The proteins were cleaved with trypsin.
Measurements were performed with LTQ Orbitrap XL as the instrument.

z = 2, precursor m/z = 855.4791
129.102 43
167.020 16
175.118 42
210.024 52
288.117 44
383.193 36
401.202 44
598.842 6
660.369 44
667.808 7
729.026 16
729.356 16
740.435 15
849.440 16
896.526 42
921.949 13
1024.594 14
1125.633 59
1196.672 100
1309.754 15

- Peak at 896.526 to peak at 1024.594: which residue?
  The interval measures 128.068 and matches glutamine (Q), residue mass 128.059.

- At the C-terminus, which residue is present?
  Arginine, symbol R.

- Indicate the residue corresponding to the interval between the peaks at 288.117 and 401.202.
  The residue matching the gap of 113.085 is leucine or isoleucine (L/I), residue mass 113.084.

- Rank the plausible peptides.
  ADTLIATQGVHTTLLR
Certainty: very strong, 99%

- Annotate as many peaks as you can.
  175.118 (y1) | 740.435 (y6) | 896.526 (y8) | 1024.594 (y9) | 1125.633 (y10) | 1196.672 (y11) | 598.842 (y11(2+)) | 1309.754 (y12) | 288.117 (b3) | 401.202 (b4) | 383.193 (b4-18)

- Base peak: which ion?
  m/z 1196.672 is y11: the last 11 residues (ATQGVHTTLLR), charge 1+.

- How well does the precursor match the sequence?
  Theoretical m/z 855.4809; mass error -2.1 ppm.